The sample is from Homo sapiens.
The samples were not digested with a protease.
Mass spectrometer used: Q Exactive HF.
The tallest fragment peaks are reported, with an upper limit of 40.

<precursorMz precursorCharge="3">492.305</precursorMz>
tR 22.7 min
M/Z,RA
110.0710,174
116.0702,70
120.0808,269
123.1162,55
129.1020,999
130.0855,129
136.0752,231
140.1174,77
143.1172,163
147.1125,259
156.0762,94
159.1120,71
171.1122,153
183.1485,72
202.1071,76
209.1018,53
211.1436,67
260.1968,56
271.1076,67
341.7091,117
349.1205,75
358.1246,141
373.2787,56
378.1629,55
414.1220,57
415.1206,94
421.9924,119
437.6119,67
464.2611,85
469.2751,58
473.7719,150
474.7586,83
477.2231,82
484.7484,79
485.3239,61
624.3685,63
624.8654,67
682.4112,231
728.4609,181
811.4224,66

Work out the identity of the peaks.
y(1) 147.1125 | y(2) 260.1968 | y(3) 373.2787 | y(6) 728.4609 | y(8)²⁺ 485.3239 | y(10)²⁺ 624.3685 | y(1)-H2O 129.1020 | y(1)-NH3 130.0855 | b(2)-NH3 211.1436 | int VYD 378.1629 | int NQII 469.2751 | Y immonium 136.0752 | y(10)²⁺ 13C 624.8654

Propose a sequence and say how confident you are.
KVYDLKNQIILK, probability 0.99

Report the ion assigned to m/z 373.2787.
Ion y(3) is the peak at m/z 373.2787: the last 3 residues (ILK), charge 1+.

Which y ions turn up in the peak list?
y1, y2, y3, y6, y8 and y10.

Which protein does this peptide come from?
(E3-independent) E2 ubiquitin-conjugating enzyme (UBE2O, Q9C0C9), residues 212 to 223.